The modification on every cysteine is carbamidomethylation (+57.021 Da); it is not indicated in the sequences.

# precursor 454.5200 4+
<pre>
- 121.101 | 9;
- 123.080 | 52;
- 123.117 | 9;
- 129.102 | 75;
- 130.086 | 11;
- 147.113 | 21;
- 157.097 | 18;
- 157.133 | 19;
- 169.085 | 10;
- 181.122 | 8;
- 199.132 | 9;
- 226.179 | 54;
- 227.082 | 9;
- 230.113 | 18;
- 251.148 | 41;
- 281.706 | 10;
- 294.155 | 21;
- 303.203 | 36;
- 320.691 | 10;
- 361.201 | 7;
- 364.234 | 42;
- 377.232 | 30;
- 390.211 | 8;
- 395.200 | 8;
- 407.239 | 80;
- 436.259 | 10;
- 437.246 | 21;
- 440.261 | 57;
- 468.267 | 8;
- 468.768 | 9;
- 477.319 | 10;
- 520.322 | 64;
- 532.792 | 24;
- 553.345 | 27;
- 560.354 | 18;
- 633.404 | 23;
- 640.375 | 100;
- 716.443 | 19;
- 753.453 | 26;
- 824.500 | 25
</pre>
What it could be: {"(carb)-ILHLLTQEALSIHGVK": "90%"}
Elemental formula: C82H139N23O23; Theoretical neutral mass: 1814.0414 Da; Mass error: +5.2 ppm; Backbone bonds with an ion: 12 of 15; Source protein: Delta-1-pyrroline-5-carboxylate synthase (ALDH18A1, P54886); Location: 515-530; Observed mass: 1814.051 Da; Residues the ladder does not order: L2-H3, Q7-E8, G14-V15
Annotated peaks:
a1 129.10
y1-NH3 130.09
y1 147.11
b1 157.10
internal TQ 230.11
internal LH 251.15
internal HGV 294.16
y3 303.20
y6^2 320.69
y10^3 361.20
internal LHL 364.23
y7^2 377.23
internal SIHG 395.20
b3 407.24
y4 440.26
y9-H2O^2 468.27
y9-NH3^2 468.77
internal LHLL 477.32
b4 520.32
y10-NH3^2 532.79
y5 553.35
b5 633.40
y6 640.38
b6-H2O 716.44
y7 753.45
y8 824.50

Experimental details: Sample species: Homo sapiens. Recorded for this sample: run type: fraction series; strain: HEK293; material: cells; dose: 1 mg peptide; fraction: 04. Digest: trypsin. Fragmentation mode: HCD.